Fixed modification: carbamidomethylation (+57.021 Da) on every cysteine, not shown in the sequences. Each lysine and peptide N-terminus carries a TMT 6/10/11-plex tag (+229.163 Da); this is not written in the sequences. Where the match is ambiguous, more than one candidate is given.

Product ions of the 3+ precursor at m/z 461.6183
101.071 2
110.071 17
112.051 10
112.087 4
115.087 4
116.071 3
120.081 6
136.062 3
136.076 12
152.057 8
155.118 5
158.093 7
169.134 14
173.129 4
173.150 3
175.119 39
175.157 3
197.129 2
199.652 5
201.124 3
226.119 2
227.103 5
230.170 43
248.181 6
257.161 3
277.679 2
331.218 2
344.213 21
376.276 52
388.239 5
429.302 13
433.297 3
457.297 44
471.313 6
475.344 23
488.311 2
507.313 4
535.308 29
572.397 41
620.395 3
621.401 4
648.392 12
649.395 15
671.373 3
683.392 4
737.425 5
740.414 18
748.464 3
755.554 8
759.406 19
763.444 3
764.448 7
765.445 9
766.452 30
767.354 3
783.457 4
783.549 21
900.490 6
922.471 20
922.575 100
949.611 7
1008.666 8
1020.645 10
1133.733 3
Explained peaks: y1 376.276, b2 457.297, intact tag 230.170, y3 572.397, y2 475.344, b1 344.213, b5 740.414, a2 429.302, b4 683.392, int GAP 226.119
Suggested sequence: NIPQ(deam)GAPVK, probability 99%
Modifications: deamidation on Q4; Matched intensity: 33%; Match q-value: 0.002; Species: Homo sapiens; Measured neutral mass: 1381.833 Da; Residues whose order the peaks leave open: P3-Q4

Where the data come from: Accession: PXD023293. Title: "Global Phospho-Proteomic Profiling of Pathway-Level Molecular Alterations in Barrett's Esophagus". Organism(s): Homo sapiens. The sample: material: esophageal biopsy; multiplexed: Barrett's esophagus, paired adjacent normal and non-Barrett's control biopsies. The digestion used trypsin. Note that the instrument was Q Exactive HF-X. Fragment m/z values are singly charged equivalents where a charge could be assigned, and as recorded otherwise.